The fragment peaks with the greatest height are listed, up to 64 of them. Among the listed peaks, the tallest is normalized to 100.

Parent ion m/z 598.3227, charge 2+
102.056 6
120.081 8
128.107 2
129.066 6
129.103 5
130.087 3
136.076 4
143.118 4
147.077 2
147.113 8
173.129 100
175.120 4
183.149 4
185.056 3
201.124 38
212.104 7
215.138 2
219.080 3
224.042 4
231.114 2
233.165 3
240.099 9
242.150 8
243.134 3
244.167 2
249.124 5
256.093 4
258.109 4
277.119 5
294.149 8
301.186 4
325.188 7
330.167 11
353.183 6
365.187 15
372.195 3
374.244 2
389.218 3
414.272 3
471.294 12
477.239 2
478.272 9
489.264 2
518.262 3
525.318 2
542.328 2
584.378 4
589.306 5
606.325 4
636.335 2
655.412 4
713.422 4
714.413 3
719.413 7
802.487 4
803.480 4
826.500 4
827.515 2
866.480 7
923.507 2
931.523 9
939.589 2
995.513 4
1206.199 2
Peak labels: 102.056 (Imm-E), 120.081 (Imm-F), 129.103 (y1-H2O), 130.087 (y1-NH3), 147.113 (y1), 173.129 (a2), 201.124 (b2), 215.138 (internal LE-CO), 219.080 (internal AM[+15.9949]), 242.150 (internal LQ), 243.134 (internal LE), 277.119 (y2-NH3), 294.149 (y2), 301.186 (y3-CH4SO), 330.167 (b3), 365.187 (y3), 389.218 (internal FLQ), 414.272 (y4-CH4SO), 477.239 (b4), 478.272 (y4), 489.264 (y8-H2O^2), 518.262 (internal EFLQ), 542.328 (y5-CH4SO), 606.325 (y5), 655.412 (y6-CH4SO), 719.413 (y6), 802.487 (y7-CH4SO), 866.480 (y7), 931.523 (y8-CH4SO)
Candidate peptides:
1. SLEFLQIAM[+15.9949]K (almost certain, 99%)
Molecular formula: C54H90N12O16S
Monoisotopic mass: 1194.6318 Da
Mass error: -0.8 ppm
Share of listed intensity explained: 67%
Bonds covered: 8 of 9
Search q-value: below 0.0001
Protein's organism: Bacillus subtilis
Order not fixed by the main ion series: S1-L2

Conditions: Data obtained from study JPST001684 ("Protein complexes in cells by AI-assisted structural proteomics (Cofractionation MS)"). Organism: Bacillus subtilis subsp. subtilis str. 168. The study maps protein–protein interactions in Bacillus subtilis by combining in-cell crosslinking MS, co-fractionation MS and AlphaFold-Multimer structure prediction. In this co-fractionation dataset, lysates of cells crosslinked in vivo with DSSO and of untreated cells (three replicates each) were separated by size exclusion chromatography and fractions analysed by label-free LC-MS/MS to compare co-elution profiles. Recorded for this sample: strain: 168. Digestion: trypsin. Spectra from Q Exactive.